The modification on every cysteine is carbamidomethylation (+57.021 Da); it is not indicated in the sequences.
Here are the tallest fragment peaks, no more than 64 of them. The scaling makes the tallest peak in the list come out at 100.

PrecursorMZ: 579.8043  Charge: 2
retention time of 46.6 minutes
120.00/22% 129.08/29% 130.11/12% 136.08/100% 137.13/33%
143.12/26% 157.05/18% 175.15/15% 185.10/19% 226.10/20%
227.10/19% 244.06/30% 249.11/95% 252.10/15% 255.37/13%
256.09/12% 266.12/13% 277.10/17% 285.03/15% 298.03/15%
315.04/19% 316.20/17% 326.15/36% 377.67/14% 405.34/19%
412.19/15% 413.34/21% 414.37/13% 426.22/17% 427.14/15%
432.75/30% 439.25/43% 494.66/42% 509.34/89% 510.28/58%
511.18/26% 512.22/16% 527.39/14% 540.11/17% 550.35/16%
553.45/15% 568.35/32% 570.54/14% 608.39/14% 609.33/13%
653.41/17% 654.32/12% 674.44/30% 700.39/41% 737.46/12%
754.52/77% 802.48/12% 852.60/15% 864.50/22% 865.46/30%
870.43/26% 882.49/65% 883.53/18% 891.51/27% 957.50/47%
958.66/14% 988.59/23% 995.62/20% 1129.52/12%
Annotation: y3 +GNK[Label:13C(6)15N(2)] at 326.15, y4 +I at 439.25, y5 +E at 568.35, y6 +W at 754.52, y7 +Q at 882.49, y8 +L at 995.62, b2 +YL at 277.10, b3 +Q at 405.34, y5-H2O at 550.35, y7-H2O at 864.50, y7-NH3 at 865.46, a2 at 249.11, y7 isotope at 883.53
Leading candidate: YLQWEIGNK[Label:13C(6)15N(2)], probability 99%
Modifications: a heavy SILAC label on K9
Molecular formula: C48[13C]6H79N11[15N]2O15
Monoisotopic mass: 1157.5961 Da
Precursor error: -1.7 ppm
Backbone bonds with an ion: 6 of 8
Protein match: tRNA methyltransferase 10 homolog C (TRMT10C, Q7L0Y3)
Species: Homo sapiens
Order taken from the database: G7-K9

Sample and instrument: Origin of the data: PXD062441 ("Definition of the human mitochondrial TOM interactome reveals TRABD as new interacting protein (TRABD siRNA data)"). Sample organism: Homo sapiens. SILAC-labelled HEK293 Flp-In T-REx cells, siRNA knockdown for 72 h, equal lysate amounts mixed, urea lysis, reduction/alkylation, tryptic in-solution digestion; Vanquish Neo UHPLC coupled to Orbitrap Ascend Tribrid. The sample: strain: HEK293 Flp-In T-REx; material: whole cell lysate; medium: SILAC DMEM high glucose with 10% dialyzed FBS; time: 72 h after siRNA transfection; silac mix: TRABD siRNA versus non-targeting siRNA. Protease for the digest: trypsin. Fragmentation: HCD; instrument: Orbitrap Ascend. Fragment masses are of low resolution, good to about 0.5 m/z.